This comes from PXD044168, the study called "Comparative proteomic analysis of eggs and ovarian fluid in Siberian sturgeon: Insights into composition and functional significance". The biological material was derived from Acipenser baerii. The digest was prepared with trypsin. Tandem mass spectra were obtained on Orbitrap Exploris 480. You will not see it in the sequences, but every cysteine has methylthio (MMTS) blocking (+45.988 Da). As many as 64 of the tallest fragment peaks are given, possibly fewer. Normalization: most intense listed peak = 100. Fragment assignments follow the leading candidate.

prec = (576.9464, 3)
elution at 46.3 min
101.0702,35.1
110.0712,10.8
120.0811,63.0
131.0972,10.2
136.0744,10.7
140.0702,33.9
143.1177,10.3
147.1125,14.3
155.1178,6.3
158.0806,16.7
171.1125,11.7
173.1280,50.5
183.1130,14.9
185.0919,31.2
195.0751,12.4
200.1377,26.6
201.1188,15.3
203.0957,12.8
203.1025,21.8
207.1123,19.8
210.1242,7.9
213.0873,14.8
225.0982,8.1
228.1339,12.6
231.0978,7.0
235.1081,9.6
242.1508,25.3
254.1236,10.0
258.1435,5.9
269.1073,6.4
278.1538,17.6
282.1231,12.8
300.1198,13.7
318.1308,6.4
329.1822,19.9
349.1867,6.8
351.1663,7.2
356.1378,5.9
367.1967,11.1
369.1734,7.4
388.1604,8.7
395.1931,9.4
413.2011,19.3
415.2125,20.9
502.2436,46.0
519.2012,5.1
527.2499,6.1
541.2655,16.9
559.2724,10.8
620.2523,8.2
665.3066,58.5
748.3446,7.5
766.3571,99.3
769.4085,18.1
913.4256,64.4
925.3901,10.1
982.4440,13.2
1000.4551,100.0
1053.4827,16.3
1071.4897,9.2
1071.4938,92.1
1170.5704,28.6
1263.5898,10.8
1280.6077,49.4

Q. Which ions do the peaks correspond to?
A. 101.07 (immonium Q), 110.07 (immonium H), 120.08 (immonium F), 136.07 (immonium Y), 143.12 (internal VA-CO), 147.11 (y1+), 171.11 (internal VA), 200.14 (internal QV-CO), 203.10 (a2+), 207.11 (internal SF-CO), 213.09 (b2-H2O+), 225.10 (internal SH), 228.13 (internal QV), 231.10 (b2+), 235.11 (internal SF), 242.15 (internal LQ), 258.14 (internal VAS), 269.11 (internal HM), 278.15 (y2+), 300.12 (b3-H2O+), 318.13 (b3+), 329.18 (internal SLQ), 356.14 (internal SHM), 388.16 (internal YSH), 413.20 (b4-H2O+), 415.21 (y3+), 502.24 (y4+), 519.20 (internal YSHM), 527.25 (y9-H2O++), 541.27 (b5-H2O+), 559.27 (b5+), 665.31 (y5+), 748.34 (y6-H2O+), 766.36 (y6+), 913.43 (y7+), 982.44 (y8-H2O+), 1000.46 (y8+), 1053.48 (y9-H2O+), 1071.49 (y9+), 1170.57 (y10+), 1280.61 (y11-H2O+)

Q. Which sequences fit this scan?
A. ETSLQVASFTYSHMK, almost certain, 99%